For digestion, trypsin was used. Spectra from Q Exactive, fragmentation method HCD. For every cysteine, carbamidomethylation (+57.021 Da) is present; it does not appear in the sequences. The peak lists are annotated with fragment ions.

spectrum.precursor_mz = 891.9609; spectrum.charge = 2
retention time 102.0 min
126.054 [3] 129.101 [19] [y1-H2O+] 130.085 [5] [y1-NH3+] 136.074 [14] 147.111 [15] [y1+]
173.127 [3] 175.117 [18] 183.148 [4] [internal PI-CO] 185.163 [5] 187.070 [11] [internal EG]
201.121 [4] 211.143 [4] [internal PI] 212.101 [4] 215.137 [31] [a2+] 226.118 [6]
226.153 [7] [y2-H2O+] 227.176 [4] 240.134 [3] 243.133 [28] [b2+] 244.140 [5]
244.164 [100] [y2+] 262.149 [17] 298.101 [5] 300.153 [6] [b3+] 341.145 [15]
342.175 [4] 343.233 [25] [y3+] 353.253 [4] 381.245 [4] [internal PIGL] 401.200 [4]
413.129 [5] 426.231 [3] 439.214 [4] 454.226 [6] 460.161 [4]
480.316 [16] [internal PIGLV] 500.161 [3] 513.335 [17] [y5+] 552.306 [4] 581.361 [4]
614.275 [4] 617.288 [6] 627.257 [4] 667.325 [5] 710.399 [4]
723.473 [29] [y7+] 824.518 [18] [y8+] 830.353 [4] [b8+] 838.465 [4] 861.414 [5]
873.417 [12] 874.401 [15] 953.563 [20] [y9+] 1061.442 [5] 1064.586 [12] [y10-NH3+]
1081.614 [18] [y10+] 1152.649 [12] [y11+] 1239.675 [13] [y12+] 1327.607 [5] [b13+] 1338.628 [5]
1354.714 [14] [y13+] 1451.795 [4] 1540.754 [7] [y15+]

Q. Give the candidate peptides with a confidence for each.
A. LEGEDSAQETPIGLVPK
Confidence: 0.99